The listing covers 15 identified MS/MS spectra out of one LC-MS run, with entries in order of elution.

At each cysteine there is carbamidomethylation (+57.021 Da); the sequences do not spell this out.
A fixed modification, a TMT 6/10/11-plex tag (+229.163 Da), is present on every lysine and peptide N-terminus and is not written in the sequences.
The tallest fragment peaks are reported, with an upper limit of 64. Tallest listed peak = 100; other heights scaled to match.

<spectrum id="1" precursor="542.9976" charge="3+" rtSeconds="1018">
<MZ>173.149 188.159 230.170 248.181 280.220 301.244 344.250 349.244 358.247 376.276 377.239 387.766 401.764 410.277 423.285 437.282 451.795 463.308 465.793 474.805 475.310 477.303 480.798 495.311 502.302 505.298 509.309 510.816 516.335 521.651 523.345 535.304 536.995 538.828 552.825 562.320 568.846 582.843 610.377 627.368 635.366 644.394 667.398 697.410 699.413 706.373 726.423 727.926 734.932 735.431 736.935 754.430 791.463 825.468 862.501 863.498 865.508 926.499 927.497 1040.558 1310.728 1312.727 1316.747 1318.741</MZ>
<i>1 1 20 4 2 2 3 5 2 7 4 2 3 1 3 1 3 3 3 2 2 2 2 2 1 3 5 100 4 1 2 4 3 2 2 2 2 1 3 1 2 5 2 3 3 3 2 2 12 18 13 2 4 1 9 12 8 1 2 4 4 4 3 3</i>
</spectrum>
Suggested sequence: KGASQSFSK (0.90)
Intensity explained: 19%
Backbone bonds with an ion: 7 of 8
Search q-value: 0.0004
Taxon: Rattus norvegicus
Residues whose order the peaks leave open: G2-A3
Identified fragments: y1 (376.276), y2 (463.308), y3 (610.377), y4 (697.410), y5 (825.468), y8 (1040.558), b3++ (358.247), b4++ (401.764), b5++ (465.793), b6++ (509.309), b7++ (582.843), b3-H2O++ (349.244), precursor-H2O+++ (536.995), whole tag (230.170)

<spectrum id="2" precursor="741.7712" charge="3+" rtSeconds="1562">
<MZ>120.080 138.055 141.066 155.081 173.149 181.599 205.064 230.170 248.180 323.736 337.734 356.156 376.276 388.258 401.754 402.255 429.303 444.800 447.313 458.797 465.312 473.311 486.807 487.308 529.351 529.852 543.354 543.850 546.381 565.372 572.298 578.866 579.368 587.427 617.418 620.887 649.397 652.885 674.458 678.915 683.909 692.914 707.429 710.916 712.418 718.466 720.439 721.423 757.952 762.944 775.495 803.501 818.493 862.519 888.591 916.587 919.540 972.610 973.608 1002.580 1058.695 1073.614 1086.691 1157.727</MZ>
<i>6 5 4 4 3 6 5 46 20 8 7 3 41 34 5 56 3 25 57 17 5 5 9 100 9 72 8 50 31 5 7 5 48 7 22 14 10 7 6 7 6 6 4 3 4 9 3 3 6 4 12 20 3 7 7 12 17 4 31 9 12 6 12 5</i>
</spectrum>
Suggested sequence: KSEIGIAM[+15.9949]GSGTAVAK (0.99)
Intensity explained: 67%
Backbone bonds with an ion: 14 of 15
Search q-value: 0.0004
Residues whose order the peaks leave open: S10-G11
Identified fragments: y1 (376.276), y2 (447.313), y3 (546.381), y4 (617.418), y5 (718.466), y7 (862.519), y8 (919.540), b1 (587.427), b2 (674.458), b2++ (337.734), b3 (803.501), b3++ (402.255), b4 (916.587), b4++ (458.797), b5 (973.608), b5++ (487.308), b6 (1086.691), b6++ (543.850), b7 (1157.727), b7++ (579.368), b8++ (652.885), y2-H2O (429.303), y3-NH3 (529.351), y9-CH4SO (1002.580), y10-CH4SO (1073.614), a4 (888.591), a6 (1058.695), precursor-CH4SO+++ (720.439), internal-M[+15.9949]G (205.064), whole tag (230.170)

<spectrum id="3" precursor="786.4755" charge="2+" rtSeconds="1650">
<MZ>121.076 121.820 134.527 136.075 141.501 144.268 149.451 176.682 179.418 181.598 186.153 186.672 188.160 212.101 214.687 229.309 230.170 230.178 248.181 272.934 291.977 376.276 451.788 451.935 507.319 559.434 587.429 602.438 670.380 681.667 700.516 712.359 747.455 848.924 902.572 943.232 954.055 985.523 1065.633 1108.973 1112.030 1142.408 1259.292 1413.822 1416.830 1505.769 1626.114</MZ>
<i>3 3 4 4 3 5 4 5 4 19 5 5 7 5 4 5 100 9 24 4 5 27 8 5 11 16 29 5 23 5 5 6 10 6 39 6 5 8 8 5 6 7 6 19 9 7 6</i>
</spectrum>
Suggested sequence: KISDYMK (0.90)
Intensity explained: 54%
Backbone bonds with an ion: 5 of 6
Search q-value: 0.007
Residues whose order the peaks leave open: S3-D4
Identified fragments: y1 (376.276), y2 (507.319), y3 (670.380), y6 (985.523), b1 (587.429), b2 (700.516), b4 (902.572), b4++ (451.788), b5 (1065.633), a1 (559.434), Imm-Y (136.075), whole tag (230.170)

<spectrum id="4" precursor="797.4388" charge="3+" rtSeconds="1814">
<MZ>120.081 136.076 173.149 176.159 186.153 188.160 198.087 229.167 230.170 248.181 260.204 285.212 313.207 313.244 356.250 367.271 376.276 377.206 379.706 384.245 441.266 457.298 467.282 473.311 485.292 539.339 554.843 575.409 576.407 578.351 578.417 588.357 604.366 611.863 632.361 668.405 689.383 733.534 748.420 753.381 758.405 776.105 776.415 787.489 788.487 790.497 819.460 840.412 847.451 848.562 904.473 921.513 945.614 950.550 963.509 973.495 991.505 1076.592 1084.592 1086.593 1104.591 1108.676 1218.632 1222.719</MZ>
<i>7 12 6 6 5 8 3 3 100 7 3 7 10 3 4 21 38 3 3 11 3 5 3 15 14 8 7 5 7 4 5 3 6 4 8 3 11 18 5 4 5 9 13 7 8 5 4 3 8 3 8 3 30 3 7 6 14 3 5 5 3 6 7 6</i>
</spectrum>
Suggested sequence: M[+15.9949]ATFGSAGSINYPDKK (0.99)
Intensity explained: 69%
Backbone bonds with an ion: 11 of 15
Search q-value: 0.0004
Taxon: Rattus norvegicus
Residues whose order the peaks leave open: A2-T3, F4-G5, A7-S9
Identified fragments: y1 (376.276), y2 (733.534), y2++ (367.271), y3 (848.562), y4 (945.614), y4++ (473.311), y5 (1108.676), y5++ (554.843), y6 (1222.719), y6++ (611.863), y7++ (668.405), y11++ (819.460), y13++ (921.513), b1 (377.206), b5 (753.381), b6 (840.412), b2-CH4SO (384.245), b3-CH4SO (485.292), b4-CH4SO (632.361), b5-CH4SO (689.383), b6-CH4SO (776.415), b7-CH4SO (847.451), b8-CH4SO (904.473), b9-CH4SO (991.505), b10-CH4SO (1104.591), b11-CH4SO (1218.632), precursor-CH4SO+++ (776.105), Imm-F (120.081), Imm-Y (136.076), whole tag (230.170)

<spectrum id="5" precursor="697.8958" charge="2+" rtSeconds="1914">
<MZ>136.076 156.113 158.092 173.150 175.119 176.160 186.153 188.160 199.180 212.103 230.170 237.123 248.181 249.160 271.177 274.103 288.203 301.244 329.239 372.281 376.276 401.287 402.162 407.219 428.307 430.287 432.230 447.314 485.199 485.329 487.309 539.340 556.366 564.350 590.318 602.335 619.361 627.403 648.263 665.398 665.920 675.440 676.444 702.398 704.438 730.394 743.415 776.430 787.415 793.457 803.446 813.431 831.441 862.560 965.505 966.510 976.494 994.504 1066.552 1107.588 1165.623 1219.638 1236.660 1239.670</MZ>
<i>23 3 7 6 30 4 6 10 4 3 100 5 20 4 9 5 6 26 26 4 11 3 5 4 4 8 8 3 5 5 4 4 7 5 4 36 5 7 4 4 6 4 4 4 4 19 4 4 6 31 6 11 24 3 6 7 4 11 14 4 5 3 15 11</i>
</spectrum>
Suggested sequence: VTGDQTYLLR (0.99)
Intensity explained: 68%
Backbone bonds with an ion: 9 of 9
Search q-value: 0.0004
Residues whose order the peaks leave open: none
Identified fragments: y1 (175.119), y2 (288.203), y3 (401.287), y4 (564.350), y5 (665.398), y6 (793.457), y8 (965.505), y9 (1066.552), b1 (329.239), b2 (430.287), b3 (487.309), b4 (602.335), b5 (730.394), b6 (831.441), b7 (994.504), b8 (1107.588), y1-NH3 (158.092), y2-NH3 (271.177), y6-NH3 (776.430), b6-H2O (813.431), b7-H2O (976.494), a1 (301.244), a5 (702.398), a6 (803.446), a7 (966.510), internal-TGD (274.103), internal-TGDQ (402.162), Imm-Y (136.076), whole tag (230.170)

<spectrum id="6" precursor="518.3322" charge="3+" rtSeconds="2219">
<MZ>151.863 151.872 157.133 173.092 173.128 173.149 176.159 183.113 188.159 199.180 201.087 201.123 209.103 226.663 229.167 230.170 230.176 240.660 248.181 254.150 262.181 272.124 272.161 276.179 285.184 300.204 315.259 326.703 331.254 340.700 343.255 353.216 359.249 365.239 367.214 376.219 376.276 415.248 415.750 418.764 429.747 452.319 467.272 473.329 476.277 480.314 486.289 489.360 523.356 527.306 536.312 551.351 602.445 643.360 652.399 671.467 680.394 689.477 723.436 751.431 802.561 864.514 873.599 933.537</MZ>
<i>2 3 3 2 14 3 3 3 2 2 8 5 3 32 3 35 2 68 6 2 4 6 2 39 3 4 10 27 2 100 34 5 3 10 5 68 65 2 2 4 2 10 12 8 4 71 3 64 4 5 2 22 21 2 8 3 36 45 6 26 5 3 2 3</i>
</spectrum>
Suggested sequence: LHAEAISLLK (0.99)
Intensity explained: 85%
Backbone bonds with an ion: 9 of 9
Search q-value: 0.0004
Taxon: Rattus norvegicus
Residues whose order the peaks leave open: none
Identified fragments: y1 (376.276), y2 (489.360), y3 (602.445), y4 (689.477), y5 (802.561), y6 (873.599), b1 (343.255), b2 (480.314), b2++ (240.660), b3 (551.351), b3++ (276.179), b4 (680.394), b4++ (340.700), b5 (751.431), b5++ (376.219), b6 (864.514), b7++ (476.277), y1-NH3 (359.249), y4-H2O (671.467), b5-H2O++ (367.214), b7-H2O (933.537), b7-H2O++ (467.272), a1 (315.259), a2 (452.319), a3 (523.356), a4 (652.399), a5 (723.436), internal-AE-CO (173.092), internal-IS-CO (173.128), internal-IS-H2O (183.113), internal-AE (201.087), internal-IS (201.123), internal-HA (209.103), internal-AIS-H2O (254.150), internal-AEA (272.124), internal-AIS (272.161), whole tag (230.170)

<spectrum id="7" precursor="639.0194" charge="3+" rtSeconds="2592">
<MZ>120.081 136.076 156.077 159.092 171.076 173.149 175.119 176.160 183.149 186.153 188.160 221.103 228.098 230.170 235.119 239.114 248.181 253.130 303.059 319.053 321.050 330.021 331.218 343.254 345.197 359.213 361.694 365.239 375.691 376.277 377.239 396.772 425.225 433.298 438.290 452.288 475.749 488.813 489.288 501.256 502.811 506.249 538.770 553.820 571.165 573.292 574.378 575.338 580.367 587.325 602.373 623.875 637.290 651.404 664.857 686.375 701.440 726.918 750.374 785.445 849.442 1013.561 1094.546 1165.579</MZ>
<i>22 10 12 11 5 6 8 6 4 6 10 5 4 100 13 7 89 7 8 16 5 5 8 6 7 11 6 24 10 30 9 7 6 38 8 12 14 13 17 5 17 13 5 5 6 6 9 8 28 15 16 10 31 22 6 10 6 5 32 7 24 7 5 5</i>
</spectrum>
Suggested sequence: EM[+15.9949]MLVTSGAVAFGK (0.95)
Intensity explained: 44%
Backbone bonds with an ion: 11 of 13
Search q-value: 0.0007
Taxon: Rattus norvegicus
Residues whose order the peaks leave open: T6-G8
Identified fragments: y1 (376.277), y2 (433.298), y3 (580.367), y4 (651.404), b1 (359.213), b2 (506.249), b3 (637.290), b4 (750.374), b5 (849.442), b8 (1094.546), b9 (1165.579), b3-CH4SO (573.292), b4-CH4SO (686.375), b5-CH4SO (785.445), a1 (331.218), Imm-F (120.081), whole tag (230.170)

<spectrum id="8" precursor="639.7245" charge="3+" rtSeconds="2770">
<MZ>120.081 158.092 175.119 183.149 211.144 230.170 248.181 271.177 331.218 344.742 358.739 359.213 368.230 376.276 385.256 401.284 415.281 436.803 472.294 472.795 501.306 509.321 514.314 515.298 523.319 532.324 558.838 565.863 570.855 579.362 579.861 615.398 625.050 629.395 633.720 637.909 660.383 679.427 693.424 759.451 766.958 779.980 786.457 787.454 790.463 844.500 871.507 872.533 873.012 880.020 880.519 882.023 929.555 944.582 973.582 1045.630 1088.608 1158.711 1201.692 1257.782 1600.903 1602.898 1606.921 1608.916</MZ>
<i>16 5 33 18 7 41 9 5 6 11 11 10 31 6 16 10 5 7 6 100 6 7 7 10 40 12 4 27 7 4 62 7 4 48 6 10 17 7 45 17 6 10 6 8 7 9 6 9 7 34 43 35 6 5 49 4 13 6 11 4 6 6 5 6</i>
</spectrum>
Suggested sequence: EKLDTLVQFPIR (0.99)
Intensity explained: 69%
Backbone bonds with an ion: 10 of 11
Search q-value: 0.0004
Taxon: Rattus norvegicus
Residues whose order the peaks leave open: P10-I11
Identified fragments: y1 (175.119), y3 (385.256), y4 (532.324), y5 (660.383), y6 (759.451), y7 (872.533), y8 (973.582), y9 (1088.608), y10 (1201.692), y11++ (779.980), b1 (359.213), b2++ (358.739), b3++ (415.281), b4 (944.582), b4++ (472.795), b5 (1045.630), b5++ (523.319), b6 (1158.711), b6++ (579.861), b7 (1257.782), b7++ (629.395), b8++ (693.424), b9++ (766.958), y1-NH3 (158.092), y2-NH3 (271.177), y3-NH3 (368.230), y4-NH3 (515.298), b5-H2O++ (514.314), b6-H2O++ (570.855), a1 (331.218), precursor-H2O+++ (633.720), internal-PI-CO (183.149), internal-PI (211.144), Imm-F (120.081), whole tag (230.170)

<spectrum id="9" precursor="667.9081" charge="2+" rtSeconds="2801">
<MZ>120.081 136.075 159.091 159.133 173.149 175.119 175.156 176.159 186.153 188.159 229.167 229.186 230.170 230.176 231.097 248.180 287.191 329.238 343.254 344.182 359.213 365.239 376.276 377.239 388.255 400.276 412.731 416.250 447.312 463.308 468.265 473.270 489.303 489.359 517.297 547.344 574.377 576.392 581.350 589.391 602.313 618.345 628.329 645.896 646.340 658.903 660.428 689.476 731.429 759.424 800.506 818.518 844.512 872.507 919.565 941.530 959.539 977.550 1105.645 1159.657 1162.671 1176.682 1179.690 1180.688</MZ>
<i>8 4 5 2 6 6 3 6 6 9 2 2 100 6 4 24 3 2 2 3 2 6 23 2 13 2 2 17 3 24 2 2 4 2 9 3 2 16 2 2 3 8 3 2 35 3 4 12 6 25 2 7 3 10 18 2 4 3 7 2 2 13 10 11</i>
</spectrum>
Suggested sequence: WTELLSK (0.99)
Intensity explained: 67%
Backbone bonds with an ion: 6 of 6
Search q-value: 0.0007
Taxon: Rattus norvegicus
Residues whose order the peaks leave open: none
Identified fragments: y1 (376.276), y2 (463.308), y3 (576.392), y4 (689.476), y5 (818.518), y6 (919.565), b1 (416.250), b2 (517.297), b3 (646.340), b4 (759.424), b5 (872.507), b6 (959.539), y5-H2O (800.506), b3-H2O (628.329), b6-H2O (941.530), a1 (388.255), a2 (489.303), a3 (618.345), a4 (731.429), a5 (844.512), precursor-H2O++ (658.903), internal-TE (231.097), internal-TEL (344.182), Imm-W (159.091), whole tag (230.170)

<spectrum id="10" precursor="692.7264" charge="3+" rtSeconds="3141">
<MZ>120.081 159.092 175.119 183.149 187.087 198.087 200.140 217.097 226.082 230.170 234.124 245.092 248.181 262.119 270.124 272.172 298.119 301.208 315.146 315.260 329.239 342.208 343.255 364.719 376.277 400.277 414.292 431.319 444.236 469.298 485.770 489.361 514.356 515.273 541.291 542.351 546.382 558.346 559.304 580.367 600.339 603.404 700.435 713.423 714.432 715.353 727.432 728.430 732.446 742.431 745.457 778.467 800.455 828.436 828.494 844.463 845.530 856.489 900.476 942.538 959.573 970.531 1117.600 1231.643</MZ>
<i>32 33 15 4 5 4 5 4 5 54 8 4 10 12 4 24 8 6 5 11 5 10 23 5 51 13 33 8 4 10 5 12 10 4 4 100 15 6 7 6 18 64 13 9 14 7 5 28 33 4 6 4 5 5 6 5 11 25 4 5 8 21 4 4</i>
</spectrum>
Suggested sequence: IAQWQNFNLEGGLK (0.99)
Intensity explained: 71%
Backbone bonds with an ion: 13 of 13
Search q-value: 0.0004
Residues whose order the peaks leave open: none
Identified fragments: y1 (376.277), y2 (489.361), y3 (546.382), y4 (603.404), y5 (732.446), y6 (845.530), y7 (959.573), b1 (343.255), b2 (414.292), b3 (542.351), b4 (728.430), b5 (856.489), b6 (970.531), b7 (1117.600), b8 (1231.643), y5-H2O (714.432), y7-NH3 (942.538), a1 (315.260), a3 (514.356), a4 (700.435), a5 (828.494), internal-NF-CO (234.124), internal-NF (262.119), internal-QW (315.146), Imm-F (120.081), Imm-W (159.092), whole tag (230.170)

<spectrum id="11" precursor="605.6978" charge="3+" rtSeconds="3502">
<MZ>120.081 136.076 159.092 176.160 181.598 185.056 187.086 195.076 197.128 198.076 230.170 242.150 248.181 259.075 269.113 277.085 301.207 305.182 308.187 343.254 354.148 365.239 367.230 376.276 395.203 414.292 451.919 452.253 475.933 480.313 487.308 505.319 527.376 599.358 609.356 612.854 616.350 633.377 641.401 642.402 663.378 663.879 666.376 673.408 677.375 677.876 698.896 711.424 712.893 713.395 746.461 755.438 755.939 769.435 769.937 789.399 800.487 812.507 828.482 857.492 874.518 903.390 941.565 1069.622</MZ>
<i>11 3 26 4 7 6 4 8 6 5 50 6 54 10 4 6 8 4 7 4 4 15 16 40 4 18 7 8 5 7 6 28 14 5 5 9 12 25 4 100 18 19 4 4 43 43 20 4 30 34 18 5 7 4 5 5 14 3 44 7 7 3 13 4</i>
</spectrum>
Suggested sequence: ALIDWIQLQEK (0.99)
Intensity explained: 48%
Backbone bonds with an ion: 10 of 10
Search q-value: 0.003
Taxon: Rattus norvegicus
Residues whose order the peaks leave open: none
Identified fragments: y1 (376.276), y2 (505.319), y3 (633.377), y4 (746.461), y5 (874.518), b1 (301.207), b2 (414.292), b3 (527.376), b4 (642.402), b5 (828.482), b6 (941.565), b7 (1069.622), y2-H2O (487.308), y3-NH3 (616.350), y3-H2O++ (308.187), y5-NH3 (857.492), a5 (800.487), internal-IQ (242.150), Imm-W (159.092), whole tag (230.170)

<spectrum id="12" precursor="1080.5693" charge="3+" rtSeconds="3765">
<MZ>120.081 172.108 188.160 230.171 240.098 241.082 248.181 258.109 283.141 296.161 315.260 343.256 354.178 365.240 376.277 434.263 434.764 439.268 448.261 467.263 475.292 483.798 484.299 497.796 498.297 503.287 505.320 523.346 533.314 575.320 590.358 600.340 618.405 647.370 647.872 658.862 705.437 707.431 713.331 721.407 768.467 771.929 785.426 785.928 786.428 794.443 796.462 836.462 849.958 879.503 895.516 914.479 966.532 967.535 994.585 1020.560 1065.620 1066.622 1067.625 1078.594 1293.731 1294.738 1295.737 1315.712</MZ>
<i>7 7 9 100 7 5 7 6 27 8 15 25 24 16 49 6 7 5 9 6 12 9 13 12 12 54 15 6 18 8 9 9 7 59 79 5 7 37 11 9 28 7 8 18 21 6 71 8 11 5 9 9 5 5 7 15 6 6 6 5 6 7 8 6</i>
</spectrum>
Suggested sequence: LCPPVPGQALMDMVVSPPTPSEPSFK (0.90)
Intensity explained: 49%
Backbone bonds with an ion: 10 of 25
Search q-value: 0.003
Taxon: Rattus norvegicus
Residues whose order the peaks leave open: P4-V5, P6-Q8, A9-S16, P17-T19, P20-E22, P23-S24
Identified fragments: y1 (376.277), y2 (523.346), y4 (707.431), y7 (1020.560), y10 (1315.712), b1 (343.256), b2 (503.287), b3 (600.340), b5 (796.462), b8 (1078.594), a1 (315.260), a2 (475.292), a5 (768.467), internal-PGQ (283.141), internal-PPT (296.161), internal-PGQA (354.178), internal-PGQAL (467.263), Imm-F (120.081), whole tag (230.171)

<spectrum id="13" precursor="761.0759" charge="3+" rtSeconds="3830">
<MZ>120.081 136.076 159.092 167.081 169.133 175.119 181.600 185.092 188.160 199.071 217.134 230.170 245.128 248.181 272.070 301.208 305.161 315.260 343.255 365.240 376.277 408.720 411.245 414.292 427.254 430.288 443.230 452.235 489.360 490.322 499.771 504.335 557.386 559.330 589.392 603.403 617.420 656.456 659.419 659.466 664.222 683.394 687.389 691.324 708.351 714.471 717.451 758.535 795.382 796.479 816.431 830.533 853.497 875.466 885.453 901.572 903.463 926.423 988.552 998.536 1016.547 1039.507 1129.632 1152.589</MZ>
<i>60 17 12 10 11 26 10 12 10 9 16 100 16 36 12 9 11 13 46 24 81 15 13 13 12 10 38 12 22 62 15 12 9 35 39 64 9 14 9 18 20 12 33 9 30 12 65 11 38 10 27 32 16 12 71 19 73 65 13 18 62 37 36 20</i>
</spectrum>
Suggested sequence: LSEQESLLLLMSPSMAFR (0.99)
Intensity explained: 51%
Backbone bonds with an ion: 13 of 17
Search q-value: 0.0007
Taxon: Rattus norvegicus
Residues whose order the peaks leave open: P13-F17
Identified fragments: y1 (175.119), y6 (708.351), y7 (795.382), y8 (926.423), y9 (1039.507), y10 (1152.589), b1 (343.255), b2 (430.288), b3 (559.330), b4 (687.389), b5 (816.431), b6 (903.463), b7 (1016.547), b8 (1129.632), y2-NH3 (305.161), y6-NH3 (691.324), b6-H2O (885.453), b7-H2O (998.536), a1 (315.260), a6 (875.466), a7 (988.552), internal-SP-H2O (167.081), internal-SP (185.092), Imm-F (120.081), whole tag (230.170)

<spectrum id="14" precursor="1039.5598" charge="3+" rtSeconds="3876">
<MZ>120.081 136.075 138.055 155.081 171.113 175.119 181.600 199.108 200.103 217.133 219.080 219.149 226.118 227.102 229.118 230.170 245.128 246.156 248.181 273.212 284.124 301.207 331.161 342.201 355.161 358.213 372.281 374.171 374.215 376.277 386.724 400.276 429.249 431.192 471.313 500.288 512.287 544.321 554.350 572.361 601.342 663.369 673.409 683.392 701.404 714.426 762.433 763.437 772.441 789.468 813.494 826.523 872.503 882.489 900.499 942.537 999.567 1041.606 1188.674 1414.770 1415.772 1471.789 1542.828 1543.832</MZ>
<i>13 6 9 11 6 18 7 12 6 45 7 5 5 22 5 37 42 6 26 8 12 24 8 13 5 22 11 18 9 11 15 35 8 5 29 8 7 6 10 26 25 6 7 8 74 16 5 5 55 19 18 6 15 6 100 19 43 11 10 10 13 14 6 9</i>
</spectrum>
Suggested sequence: AVATEAQVPFLAM[+15.9949]AGPEFVEVIGGLGAAR (0.99)
Intensity explained: 87%
Backbone bonds with an ion: 21 of 28
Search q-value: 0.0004
Taxon: Rattus norvegicus
Residues whose order the peaks leave open: P9-M13, P16-E17, G24-L25, G26-A27
Identified fragments: y1 (175.119), y2 (246.156), y4 (374.215), y6 (544.321), y7 (601.342), y8 (714.426), y9 (813.494), y10 (942.537), y11 (1041.606), y12 (1188.674), y14 (1414.770), y15 (1471.789), y16 (1542.828), b1 (301.207), b2 (400.276), b3 (471.313), b4 (572.361), b5 (701.404), b6 (772.441), b7 (900.499), b8 (999.567), b4-H2O (554.350), b5-H2O (683.392), b7-H2O (882.489), a1 (273.212), a2 (372.281), a5 (673.409), a7 (872.503), internal-GP (155.081), internal-VA (171.113), internal-PE-CO (199.108), internal-AQ (200.103), internal-PF-CO (217.133), internal-AM[+15.9949] (219.080), internal-AGP (226.118), internal-PE (227.102), internal-VE (229.118), internal-PF (245.128), internal-GPE (284.124), internal-EVI (342.201), internal-AGPE (355.161), internal-PFL (358.213), internal-PEF (374.171), internal-PFLA (429.249), internal-GPEF (431.192), Imm-F (120.081), whole tag (230.170), y14 isotope (1415.772), y16 isotope (1543.832)

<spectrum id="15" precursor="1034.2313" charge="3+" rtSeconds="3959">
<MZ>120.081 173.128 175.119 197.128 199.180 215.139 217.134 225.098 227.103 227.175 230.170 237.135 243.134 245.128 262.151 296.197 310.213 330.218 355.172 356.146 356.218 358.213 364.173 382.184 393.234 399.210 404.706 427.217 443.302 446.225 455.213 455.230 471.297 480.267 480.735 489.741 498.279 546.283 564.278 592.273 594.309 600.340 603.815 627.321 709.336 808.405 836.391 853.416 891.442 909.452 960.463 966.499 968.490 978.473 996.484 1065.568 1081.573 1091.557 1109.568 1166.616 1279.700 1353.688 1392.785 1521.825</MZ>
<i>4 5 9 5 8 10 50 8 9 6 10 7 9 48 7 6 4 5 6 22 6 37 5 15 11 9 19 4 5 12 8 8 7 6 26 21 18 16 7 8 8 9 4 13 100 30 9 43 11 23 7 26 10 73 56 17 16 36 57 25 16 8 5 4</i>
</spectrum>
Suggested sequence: YSNDVTSLPFLLEILTVLPEEVHSR (0.99)
Intensity explained: 86%
Backbone bonds with an ion: 21 of 24
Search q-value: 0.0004
Taxon: Rattus norvegicus
Residues whose order the peaks leave open: P9-F10, P19-E20
Identified fragments: y1 (175.119), y2 (262.151), y3 (399.210), y4 (498.279), y5 (627.321), y7 (853.416), y8 (966.499), y9 (1065.568), y10 (1166.616), y11 (1279.700), y12 (1392.785), y13 (1521.825), b1 (393.234), b2 (480.267), b3 (594.309), b4 (709.336), b5 (808.405), b6 (909.452), b7 (996.484), b8 (1109.568), b10 (1353.688), y3-NH3 (382.184), y7-NH3 (836.391), b6-H2O (891.442), b7-H2O (978.473), b8-H2O (1091.557), a7 (968.490), a8 (1081.573), internal-LT-H2O (197.128), internal-LL-CO (199.180), internal-LT (215.139), internal-PF-CO (217.134), internal-HS (225.098), internal-PE (227.103), internal-LL (227.175), internal-VH (237.135), internal-LE (243.134), internal-PF (245.128), internal-VLP (310.213), internal-PEE (356.146), internal-LLE (356.218), internal-LPF (358.213), internal-PEEV (455.213), internal-LPFL (471.297), internal-PEEVH (592.273), internal-PFLLE (600.340), Imm-F (120.081), whole tag (230.170)

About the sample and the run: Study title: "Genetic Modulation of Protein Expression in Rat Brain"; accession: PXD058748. This sample is of Rattus norvegicus origin. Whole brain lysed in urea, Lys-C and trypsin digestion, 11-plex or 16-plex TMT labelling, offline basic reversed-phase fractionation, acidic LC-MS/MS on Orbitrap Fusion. Experimental condition: material: whole brain. Digestion was done with trypsin. For these measurements the instrument was Orbitrap Fusion and fragmentation was done by HCD.